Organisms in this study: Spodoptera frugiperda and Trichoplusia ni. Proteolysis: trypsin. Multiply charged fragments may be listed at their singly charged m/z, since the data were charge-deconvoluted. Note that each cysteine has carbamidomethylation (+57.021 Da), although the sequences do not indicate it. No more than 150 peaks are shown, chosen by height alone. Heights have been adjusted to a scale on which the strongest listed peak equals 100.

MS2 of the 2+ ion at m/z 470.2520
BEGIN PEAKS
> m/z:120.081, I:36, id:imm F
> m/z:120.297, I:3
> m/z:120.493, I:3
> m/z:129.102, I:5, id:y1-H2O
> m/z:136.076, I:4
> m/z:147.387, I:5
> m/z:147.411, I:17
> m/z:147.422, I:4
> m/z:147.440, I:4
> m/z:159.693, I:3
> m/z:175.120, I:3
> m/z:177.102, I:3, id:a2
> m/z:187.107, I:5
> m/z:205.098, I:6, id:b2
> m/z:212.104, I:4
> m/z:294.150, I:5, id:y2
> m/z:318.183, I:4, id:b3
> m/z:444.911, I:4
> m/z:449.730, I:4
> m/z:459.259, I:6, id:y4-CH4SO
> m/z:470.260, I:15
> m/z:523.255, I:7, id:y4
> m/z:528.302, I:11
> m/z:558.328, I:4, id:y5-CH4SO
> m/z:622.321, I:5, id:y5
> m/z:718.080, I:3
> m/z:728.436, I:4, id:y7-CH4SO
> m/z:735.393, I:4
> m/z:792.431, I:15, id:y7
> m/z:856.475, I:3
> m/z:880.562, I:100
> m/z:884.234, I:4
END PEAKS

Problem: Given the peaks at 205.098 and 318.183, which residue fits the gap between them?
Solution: Spacing 113.085 -> leucine or isoleucine (L/I), residue mass 113.084.

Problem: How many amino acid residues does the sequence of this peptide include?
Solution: The peptide has 8 residues.

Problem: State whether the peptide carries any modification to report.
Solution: Yes; oxidation on M7.

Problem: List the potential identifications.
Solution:
- FGLVTQM(ox)K, 99%